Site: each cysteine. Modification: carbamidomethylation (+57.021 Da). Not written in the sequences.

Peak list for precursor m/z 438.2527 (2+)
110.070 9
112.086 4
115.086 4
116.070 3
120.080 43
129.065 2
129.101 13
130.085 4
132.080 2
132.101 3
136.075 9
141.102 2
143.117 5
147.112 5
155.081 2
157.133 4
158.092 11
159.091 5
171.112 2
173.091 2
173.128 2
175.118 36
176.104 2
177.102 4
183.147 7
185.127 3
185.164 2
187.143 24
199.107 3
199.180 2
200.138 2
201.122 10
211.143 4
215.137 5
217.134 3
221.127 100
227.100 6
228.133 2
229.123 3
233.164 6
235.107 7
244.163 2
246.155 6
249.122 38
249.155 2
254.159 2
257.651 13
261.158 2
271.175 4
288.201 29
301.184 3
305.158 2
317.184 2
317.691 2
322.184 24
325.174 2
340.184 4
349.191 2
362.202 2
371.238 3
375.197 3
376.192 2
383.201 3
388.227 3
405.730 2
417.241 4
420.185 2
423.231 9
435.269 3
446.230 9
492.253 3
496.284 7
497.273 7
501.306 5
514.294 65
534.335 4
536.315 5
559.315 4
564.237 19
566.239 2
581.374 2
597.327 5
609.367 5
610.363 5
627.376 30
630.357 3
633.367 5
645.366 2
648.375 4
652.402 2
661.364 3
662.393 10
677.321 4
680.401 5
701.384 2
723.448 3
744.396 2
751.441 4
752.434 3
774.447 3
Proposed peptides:
  TFLPEIR [0.99]
Modifications: none | Molecular formula: C41H66N10O11 | Bond coverage: 6 of 6 | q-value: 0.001 | Residues whose order the peaks leave open: none
Fragment assignments: 221.127: a2 | 514.294: y4 | 120.080: imm(F) | 249.122: b2 | 175.118: y1 | 627.376: y5 | 288.201: y2 | 257.651: y4^2+ | 158.092: y1-NH3 | 496.284: y4-H2O | 497.273: y4-NH3 | 183.147: LP-CO internal | 227.100: PE internal | 233.164: FL-CO internal | 609.367: y5-H2O | 211.143: LP internal | 271.175: y2-NH3 | 417.241: y3 | 340.184: LPE internal | 112.086: imm(R-NH3) | 774.447: y6 | 199.107: PE-CO internal | 701.384: b6 | 261.158: FL internal | 362.202: b3

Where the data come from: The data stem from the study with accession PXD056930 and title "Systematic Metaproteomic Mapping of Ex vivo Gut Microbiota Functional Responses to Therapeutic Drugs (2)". The protease here was trypsin. MS/MS on Orbitrap Exploris 480, fragmentation by HCD.